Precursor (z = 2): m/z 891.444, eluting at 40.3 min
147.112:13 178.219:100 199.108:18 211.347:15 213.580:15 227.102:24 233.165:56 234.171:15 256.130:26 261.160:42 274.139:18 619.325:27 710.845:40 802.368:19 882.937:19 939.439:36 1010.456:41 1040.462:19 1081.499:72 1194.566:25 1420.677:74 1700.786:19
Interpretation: LFTPEIAAHYEEAYK
Confidence: 99%
Alternatives: none close
Modifications: none; Elemental formula: C84H120N18O25; Monoisotopic mass: 1780.8672 Da; Matched intensity: 69%; Backbone bonds with an ion: 8 of 14; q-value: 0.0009; Protein match: MDAR (A0A0A7TUT8); Residues: 252-266
Annotation: y1 147.112, y6 802.368, y7 939.439, y8 1010.456, y9 1081.499, y10 1194.566, y12 1420.677, y12(2+) 710.845, b2 261.160, a2 233.165, prec-17(2+) 882.937, internal TP 199.108, internal PE 227.102, internal PEIAAH 619.325

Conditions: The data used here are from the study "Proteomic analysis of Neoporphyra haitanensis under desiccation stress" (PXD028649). The sample is from Pyropia haitanensis. Sample conditions: material: thalli; treatment: hydrated (control). For digestion, trypsin was used. Measured on Orbitrap Fusion Lumos (HCD).